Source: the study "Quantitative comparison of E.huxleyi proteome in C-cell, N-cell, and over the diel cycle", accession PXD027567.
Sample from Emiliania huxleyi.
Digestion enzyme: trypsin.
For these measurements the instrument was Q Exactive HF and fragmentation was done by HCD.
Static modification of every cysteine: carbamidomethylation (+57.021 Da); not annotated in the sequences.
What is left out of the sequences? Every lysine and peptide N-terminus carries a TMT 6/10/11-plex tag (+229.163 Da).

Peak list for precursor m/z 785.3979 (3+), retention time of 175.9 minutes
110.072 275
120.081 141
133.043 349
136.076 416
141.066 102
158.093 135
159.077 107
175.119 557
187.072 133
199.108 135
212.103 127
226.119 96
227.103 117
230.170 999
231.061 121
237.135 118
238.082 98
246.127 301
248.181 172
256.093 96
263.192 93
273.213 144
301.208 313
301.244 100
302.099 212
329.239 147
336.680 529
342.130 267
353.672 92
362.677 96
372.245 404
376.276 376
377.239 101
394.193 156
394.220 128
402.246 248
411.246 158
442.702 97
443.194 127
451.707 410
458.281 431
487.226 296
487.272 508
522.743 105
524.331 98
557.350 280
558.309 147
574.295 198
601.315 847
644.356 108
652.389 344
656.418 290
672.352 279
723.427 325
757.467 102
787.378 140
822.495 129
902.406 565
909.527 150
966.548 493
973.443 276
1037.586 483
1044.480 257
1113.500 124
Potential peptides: {"AADNADDAACIAGSVAGALHVR": "99%"}
Chemical formula: C94[13C]4H161N30[15N]O34S | Monoisotopic mass: 2353.1647 Da | Bond coverage: 18 of 21 | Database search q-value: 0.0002 | Source protein: fructose-bisphosphate aldolase (EMIHUDRAFT_436550, R1E5X1) | Precursor neutral mass: 2353.172 Da | Order not fixed by the main ion series: C10-I11, G17-A18, H20-V21
Identified fragments: 175.119 is y1 | 411.246 is y3 | 524.331 is y4 | 652.389 is y6 | 723.427 is y7 | 822.495 is y8 | 909.527 is y9 | 966.548 is y10 | 1037.586 is y11 | 301.208 is b1 | 372.245 is b2 | 487.272 is b3 | 601.315 is b4 | 672.352 is b5 | 787.378 is b6 | 902.406 is b7 | 973.443 is b8 | 1044.480 is b9 | 158.093 is y1-NH3 | 394.220 is y3-NH3 | 273.213 is a1 | 644.356 is a5 | 159.077 is internal AD-CO | 187.072 is internal AD | 231.061 is internal DD | 237.135 is internal HV | 302.099 is internal ADD | 110.072 is H immonium | 133.043 is C(cam) immonium | 230.170 is tag ion